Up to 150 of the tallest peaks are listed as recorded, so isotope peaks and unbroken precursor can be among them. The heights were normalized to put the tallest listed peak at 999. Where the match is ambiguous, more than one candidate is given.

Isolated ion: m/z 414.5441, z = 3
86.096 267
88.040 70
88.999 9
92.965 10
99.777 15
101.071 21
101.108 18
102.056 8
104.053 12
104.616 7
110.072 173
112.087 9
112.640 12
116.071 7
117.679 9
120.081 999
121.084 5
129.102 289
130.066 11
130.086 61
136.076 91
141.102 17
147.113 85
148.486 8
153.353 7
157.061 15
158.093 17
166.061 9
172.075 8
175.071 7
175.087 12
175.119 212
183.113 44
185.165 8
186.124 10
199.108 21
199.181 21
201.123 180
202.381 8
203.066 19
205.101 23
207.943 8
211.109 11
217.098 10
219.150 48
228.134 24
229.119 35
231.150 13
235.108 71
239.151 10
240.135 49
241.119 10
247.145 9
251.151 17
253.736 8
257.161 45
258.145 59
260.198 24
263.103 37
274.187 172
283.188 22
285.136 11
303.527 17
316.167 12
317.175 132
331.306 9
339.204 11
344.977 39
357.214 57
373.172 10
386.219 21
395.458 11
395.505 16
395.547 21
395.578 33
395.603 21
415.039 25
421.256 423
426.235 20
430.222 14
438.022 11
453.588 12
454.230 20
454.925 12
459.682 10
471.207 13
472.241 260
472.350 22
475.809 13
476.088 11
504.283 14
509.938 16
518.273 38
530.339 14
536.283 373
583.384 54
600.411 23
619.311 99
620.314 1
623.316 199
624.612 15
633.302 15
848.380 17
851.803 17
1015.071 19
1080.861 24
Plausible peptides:
1. KEVDFSDFVR	high, 99%
Molecular formula: C56H84N14O18
Calculated monoisotopic mass: 1240.6088 Da
Precursor error: +1.3 ppm
Matched intensity: 62%
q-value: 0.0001
Precursor neutral mass: 1240.610 Da
Residues whose order the peaks leave open: K1-E2
Annotated peaks: imm(D) (88.040); a1 (101.108); imm(E) (102.056); imm(R-NH3) (112.087); imm(F) (120.081); imm(F) 13C (121.084); y1-NH3 (158.093); internal-SD-CO (175.071); y1 (175.119); internal-EV-CO (201.123); internal-SD (203.066); internal-EV-H2O (211.109); internal-FS-H2O (217.098); internal-FV-CO (219.150); internal-EV (229.119); internal-FS (235.108); b2-H2O (240.135); b2-NH3 (241.119); internal-FV (247.145); y2-NH3 (257.161); b2 (258.145); internal-DF (263.103); y2 (274.187); b3-H2O (339.204); b3 (357.214); y3 (421.256); b4-H2O (454.230); b4 (472.241); y4-H2O (518.273); y4 (536.283); b5 (619.311); b5 13C (620.314); y5 (623.316)

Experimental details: Origin (species): Schistosoma mansoni. The sample: material: esophageal fragment; time: adult, 45 days after mouse infection. The enzyme used for digestion was trypsin.